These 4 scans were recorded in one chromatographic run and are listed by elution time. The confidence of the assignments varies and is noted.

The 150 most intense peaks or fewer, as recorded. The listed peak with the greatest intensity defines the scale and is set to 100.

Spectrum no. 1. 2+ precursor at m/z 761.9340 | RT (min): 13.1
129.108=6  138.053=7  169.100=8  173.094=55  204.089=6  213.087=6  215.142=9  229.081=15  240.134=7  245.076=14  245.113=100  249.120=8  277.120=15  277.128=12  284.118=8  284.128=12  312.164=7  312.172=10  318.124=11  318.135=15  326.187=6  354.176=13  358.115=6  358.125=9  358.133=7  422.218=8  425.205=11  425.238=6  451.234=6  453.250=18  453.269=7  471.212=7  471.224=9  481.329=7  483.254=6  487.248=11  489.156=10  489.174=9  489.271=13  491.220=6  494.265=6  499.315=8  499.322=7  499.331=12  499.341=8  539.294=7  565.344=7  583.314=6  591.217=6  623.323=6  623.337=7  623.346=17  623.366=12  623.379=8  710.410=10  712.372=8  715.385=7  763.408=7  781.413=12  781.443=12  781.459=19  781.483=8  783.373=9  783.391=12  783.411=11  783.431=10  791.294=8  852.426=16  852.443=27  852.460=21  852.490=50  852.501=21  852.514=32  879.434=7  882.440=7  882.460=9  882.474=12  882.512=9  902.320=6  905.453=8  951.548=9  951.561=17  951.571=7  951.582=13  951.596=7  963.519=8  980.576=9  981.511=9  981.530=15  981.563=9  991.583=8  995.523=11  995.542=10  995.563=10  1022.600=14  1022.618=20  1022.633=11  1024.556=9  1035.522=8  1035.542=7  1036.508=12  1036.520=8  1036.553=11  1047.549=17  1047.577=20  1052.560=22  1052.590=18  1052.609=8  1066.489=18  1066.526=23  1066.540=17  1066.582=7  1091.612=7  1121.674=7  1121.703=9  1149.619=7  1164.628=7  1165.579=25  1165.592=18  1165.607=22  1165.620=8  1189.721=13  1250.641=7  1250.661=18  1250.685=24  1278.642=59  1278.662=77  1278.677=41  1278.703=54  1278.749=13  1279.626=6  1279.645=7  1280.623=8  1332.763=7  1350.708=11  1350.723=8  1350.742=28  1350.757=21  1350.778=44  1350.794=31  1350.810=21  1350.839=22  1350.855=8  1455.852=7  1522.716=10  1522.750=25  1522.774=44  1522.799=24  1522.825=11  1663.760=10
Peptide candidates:
- KLASVPAGGAVAVSAAPG (toss-up, 60%)
Matched peaks: 173.094 (y2+), 1024.556 (y13+), 499.331 (b5+), 781.459 (b9+), 852.490 (b10+), 951.561 (b11+), 1022.600 (b12+), 1121.674 (b13+), 1350.778 (b16+), 483.254 (y6-H2O+), 781.413 (y10-H2O+), 1332.763 (b16-H2O+)

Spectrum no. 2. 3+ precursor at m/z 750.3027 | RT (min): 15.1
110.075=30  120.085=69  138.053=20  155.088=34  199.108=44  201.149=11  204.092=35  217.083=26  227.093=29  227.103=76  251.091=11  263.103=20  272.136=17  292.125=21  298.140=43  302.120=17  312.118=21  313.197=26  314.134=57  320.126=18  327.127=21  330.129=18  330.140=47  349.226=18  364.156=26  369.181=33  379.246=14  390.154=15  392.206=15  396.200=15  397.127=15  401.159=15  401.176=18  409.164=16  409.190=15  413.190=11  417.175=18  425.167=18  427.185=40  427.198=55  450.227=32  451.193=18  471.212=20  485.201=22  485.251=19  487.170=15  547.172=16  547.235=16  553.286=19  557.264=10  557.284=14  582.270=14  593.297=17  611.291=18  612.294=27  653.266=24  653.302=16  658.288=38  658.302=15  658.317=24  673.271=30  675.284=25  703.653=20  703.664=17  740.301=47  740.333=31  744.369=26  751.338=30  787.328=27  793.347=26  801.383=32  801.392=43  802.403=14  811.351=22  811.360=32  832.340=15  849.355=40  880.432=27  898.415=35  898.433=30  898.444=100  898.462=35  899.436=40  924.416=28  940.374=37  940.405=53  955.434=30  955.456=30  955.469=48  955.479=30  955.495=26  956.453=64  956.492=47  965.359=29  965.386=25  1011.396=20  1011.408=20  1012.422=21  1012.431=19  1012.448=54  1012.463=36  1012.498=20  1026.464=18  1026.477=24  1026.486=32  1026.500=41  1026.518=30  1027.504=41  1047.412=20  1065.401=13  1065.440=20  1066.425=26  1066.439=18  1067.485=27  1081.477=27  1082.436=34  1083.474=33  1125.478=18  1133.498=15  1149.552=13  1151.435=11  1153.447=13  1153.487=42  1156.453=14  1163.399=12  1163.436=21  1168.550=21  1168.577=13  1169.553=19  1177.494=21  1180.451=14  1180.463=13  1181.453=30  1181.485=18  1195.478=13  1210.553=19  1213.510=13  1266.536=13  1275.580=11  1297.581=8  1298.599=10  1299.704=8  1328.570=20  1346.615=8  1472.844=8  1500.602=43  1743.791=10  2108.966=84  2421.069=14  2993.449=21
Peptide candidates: unassigned

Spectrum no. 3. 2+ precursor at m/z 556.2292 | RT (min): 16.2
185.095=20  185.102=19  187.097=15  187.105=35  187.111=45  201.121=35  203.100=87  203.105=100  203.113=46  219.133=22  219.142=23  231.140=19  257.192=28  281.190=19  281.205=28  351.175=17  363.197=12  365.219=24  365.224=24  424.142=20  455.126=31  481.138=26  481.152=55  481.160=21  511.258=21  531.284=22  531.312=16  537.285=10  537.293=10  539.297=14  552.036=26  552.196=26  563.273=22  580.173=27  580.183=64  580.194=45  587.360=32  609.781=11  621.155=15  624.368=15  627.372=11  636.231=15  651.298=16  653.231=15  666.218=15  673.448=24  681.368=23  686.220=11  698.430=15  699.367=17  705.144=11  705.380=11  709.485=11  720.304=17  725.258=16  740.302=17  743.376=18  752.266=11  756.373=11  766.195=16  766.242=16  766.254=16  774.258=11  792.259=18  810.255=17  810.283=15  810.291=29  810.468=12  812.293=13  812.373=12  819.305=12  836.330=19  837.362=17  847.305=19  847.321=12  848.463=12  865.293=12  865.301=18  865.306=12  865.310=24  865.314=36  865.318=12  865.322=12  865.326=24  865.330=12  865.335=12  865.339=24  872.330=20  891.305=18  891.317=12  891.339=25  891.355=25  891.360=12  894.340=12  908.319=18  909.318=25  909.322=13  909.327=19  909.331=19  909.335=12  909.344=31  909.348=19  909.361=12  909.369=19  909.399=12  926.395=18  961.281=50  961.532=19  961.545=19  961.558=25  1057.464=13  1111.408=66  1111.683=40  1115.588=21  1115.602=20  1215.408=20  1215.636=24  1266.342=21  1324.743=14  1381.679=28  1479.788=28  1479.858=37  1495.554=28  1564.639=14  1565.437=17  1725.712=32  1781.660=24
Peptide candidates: unknown

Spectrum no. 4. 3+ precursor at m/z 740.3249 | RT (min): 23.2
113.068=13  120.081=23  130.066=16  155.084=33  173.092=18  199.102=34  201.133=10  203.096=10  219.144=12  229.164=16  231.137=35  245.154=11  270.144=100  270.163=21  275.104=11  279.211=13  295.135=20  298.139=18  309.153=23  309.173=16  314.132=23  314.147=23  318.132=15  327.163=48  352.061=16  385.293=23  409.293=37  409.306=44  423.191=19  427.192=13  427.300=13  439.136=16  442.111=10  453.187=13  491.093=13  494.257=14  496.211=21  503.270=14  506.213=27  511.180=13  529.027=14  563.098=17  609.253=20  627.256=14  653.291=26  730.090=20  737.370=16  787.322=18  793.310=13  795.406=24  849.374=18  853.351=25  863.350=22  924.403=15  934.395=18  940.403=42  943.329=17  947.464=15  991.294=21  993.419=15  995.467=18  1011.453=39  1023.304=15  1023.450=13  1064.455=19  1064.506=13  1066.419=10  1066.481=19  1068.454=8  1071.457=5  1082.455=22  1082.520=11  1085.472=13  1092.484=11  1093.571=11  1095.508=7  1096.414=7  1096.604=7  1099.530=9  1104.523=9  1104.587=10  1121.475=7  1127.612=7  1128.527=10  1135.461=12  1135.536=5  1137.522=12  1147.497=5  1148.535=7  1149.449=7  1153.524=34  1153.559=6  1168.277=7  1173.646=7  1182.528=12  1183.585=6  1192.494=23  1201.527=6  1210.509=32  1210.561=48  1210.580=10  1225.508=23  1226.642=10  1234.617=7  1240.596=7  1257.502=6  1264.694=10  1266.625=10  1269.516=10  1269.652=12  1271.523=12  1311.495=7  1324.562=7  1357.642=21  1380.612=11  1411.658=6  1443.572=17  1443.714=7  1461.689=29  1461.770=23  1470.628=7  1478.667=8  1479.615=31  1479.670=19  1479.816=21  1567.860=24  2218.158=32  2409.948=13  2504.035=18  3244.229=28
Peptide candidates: none found

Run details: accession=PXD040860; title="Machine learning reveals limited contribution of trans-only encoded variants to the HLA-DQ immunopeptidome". Source species: Homo sapiens. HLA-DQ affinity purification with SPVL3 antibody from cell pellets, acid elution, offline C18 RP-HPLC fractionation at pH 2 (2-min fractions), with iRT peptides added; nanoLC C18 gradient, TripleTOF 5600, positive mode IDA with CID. Recorded for this sample: run type: fraction series; strain: IHW09090; material: HLA-homozygous B lymphoblastoid cells; medium: RPMI with 15% fetal bovine serum and sodium pyruvate; extract: HLA-DQ-bound peptides (SPVL3 antibody affinity eluate); fraction: RP-HPLC fraction 18. Proteolytic digestion was not part of the sample preparation. Source instrument: TripleTOF 5600.